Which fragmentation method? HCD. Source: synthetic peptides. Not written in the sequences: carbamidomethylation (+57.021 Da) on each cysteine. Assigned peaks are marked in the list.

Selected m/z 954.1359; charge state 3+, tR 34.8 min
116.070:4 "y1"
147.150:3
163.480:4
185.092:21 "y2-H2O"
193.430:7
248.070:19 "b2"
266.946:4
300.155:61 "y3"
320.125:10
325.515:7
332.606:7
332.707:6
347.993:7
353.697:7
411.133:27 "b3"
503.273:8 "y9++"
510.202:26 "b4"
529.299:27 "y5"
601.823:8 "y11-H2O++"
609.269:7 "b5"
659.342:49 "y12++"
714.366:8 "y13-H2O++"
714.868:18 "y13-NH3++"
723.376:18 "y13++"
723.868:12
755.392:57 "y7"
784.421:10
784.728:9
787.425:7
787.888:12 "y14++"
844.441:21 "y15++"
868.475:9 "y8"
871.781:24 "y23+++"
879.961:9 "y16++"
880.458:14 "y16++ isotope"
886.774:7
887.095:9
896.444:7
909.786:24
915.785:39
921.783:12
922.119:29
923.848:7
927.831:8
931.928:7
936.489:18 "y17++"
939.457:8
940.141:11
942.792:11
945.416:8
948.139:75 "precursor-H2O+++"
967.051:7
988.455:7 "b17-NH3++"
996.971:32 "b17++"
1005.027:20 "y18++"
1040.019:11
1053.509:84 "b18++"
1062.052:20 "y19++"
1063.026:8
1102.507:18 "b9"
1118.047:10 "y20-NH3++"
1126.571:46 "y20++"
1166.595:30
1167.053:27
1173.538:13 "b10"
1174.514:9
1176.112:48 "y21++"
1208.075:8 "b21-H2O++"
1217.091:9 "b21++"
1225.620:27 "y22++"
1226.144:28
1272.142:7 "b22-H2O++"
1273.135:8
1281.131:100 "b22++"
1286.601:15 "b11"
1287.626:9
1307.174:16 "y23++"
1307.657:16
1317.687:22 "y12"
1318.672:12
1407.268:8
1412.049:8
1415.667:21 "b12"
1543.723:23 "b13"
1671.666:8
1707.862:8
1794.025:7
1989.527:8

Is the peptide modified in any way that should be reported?
Nope.

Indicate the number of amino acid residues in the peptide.
Length: 25 residues.

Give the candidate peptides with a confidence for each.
{"SCYVVENHLAIEQPNTHLPETKPSP": "very strong"}